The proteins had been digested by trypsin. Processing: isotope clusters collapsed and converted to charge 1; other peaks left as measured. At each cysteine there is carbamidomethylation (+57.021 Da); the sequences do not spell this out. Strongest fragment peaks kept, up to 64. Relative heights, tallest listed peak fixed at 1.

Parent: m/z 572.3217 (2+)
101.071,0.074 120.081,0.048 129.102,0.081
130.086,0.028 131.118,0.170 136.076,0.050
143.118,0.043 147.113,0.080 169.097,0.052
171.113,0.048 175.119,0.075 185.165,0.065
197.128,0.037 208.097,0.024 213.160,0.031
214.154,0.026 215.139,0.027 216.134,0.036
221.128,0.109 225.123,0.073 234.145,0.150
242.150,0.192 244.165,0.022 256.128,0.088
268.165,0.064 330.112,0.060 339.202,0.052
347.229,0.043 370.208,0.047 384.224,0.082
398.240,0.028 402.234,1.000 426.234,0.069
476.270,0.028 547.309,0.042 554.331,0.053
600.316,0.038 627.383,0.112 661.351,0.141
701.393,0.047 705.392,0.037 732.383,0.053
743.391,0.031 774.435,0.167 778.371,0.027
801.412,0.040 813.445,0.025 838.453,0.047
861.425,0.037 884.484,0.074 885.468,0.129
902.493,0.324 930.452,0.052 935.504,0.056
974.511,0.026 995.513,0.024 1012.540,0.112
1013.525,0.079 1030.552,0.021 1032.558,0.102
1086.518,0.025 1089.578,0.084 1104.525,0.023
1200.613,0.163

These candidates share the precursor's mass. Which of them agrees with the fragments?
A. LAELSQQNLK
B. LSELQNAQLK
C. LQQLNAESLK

Answer C: LQQLNAESLK.

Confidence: 95%
Fragment matches: {"101.071": "Imm-Q", "129.102": "y1-H2O", "130.086": "y1-NH3", "147.113": "y1", "214.154": "a2", "225.123": "b2-NH3", "242.150": "b2", "347.229": "y3", "370.208": "b3", "476.270": "y4", "547.309": "y5", "661.351": "y6", "774.435": "y7", "884.484": "y8-H2O", "885.468": "y8-NH3", "902.493": "y8", "1012.540": "y9-H2O", "1013.525": "y9-NH3", "1030.552": "y9"}